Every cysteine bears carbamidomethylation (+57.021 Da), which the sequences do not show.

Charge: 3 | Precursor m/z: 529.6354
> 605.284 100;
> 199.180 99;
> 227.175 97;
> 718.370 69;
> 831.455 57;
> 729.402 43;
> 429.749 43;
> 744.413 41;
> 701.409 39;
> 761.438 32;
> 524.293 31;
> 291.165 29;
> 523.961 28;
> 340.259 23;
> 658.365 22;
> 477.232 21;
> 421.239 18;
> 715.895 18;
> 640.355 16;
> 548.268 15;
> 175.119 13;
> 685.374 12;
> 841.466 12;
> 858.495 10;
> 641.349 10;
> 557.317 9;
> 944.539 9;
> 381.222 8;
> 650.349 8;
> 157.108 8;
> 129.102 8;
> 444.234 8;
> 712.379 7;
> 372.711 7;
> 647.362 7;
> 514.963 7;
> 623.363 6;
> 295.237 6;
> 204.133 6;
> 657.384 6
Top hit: RWTLTAPPGYRLR
Est. probability: 99%
Mods: none
Elemental formula: C73H115N23O17
Error: +0.2 ppm
Explained intensity: 43%
Bonds covered: 8 of 12
From protein: Mannan-binding lectin serine protease 2 (MASP2, O00187)
Order not shown by the fragments: W2-T3, P8-R11
Assigned peaks: y1-H2O = 157.108; y1 = 175.119; y6-NH3 2+ = 372.711; y6 2+ = 381.222; y7-NH3 2+ = 421.239; y7 2+ = 429.749; b3 = 444.234; precursor-NH3 3+ = 523.961; precursor-NH3 3+ iso1 = 524.293; b4 = 557.317; b5-H2O = 640.355; y5-NH3 = 647.362; b11 2+ = 650.349; b5 = 658.365; a6 = 701.409; b6-NH3 = 712.379; y12 2+ = 715.895; b6 = 729.402; y6-NH3 = 744.413; y6 = 761.438; y7-NH3 = 841.466; y7 = 858.495

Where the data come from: Sample from Homo sapiens. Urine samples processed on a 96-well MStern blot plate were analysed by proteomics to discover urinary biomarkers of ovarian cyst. Sample details: material: urine; method: MStern blot, Q Exactive, 75 min gradient, DDA. Digest: trypsin. The data were collected using HCD fragmentation.